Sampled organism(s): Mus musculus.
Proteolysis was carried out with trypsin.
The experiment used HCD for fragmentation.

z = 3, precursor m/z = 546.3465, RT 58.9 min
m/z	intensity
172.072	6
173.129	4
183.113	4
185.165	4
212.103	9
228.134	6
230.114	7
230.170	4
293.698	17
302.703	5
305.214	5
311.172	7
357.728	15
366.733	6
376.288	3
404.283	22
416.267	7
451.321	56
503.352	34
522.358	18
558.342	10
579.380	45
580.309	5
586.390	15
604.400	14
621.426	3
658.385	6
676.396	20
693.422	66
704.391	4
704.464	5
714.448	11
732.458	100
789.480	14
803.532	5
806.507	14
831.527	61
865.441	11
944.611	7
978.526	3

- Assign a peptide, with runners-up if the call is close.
  - [+304.2071]-VVTQVINGAK[+304.2071]	high

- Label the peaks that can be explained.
    451.32 y1
  522.36 y2
  579.38 y3
  693.42 y4
  806.51 y5
  404.28 b1
  503.35 b2
  604.40 b3
  732.46 b4
  831.53 b5
  944.61 b6
  676.40 y4-17
  789.48 y5-17
  586.39 b3-18
  714.45 b4-18
  376.29 a1
  704.46 a4
  803.53 a5
  172.07 internal NG
  212.10 internal TQ-18
  228.13 internal QV
  230.11 internal TQ
  305.21 intact tag

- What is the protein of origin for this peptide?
  Neurexin-3 (Nrxn3, Q6P9K9), residues 975 to 984; number of other genes with the same peptide: 1.

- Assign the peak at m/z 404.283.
  Identity of m/z 404.283: b1 - the first residue (V), charge 1+.

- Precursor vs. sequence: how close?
  The calculated m/z equals 546.3462; accordingly, the error equals +0.5 ppm.